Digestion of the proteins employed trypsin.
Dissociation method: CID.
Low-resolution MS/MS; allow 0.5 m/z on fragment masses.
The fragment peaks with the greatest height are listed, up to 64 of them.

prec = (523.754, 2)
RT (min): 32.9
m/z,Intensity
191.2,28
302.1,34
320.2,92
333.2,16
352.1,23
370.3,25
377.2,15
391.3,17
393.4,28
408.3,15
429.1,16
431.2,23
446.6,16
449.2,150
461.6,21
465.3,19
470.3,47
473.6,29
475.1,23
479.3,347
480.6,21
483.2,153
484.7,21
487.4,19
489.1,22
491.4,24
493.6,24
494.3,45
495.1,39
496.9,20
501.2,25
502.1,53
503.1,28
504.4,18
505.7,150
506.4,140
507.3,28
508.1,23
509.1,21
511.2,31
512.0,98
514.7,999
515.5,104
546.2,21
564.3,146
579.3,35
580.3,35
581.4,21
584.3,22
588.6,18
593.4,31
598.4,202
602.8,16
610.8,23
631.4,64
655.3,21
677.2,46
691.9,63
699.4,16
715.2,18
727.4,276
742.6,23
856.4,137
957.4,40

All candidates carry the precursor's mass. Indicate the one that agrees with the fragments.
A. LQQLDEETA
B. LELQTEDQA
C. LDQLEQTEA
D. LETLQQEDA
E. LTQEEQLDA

Candidate A, LQQLDEETA.

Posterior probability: 0.99
Fragment assignments:
y2	191.2
y3-H2O	302.1
y3	320.2
b3	370.3
y4-H2O	431.2
y4	449.2
b4-H2O	465.3
b4	483.2
prec-H2O(2+)	514.7
y5-H2O	546.2
y5	564.3
b5	598.4
y6	677.2
b6	727.4
b7	856.4
b8	957.4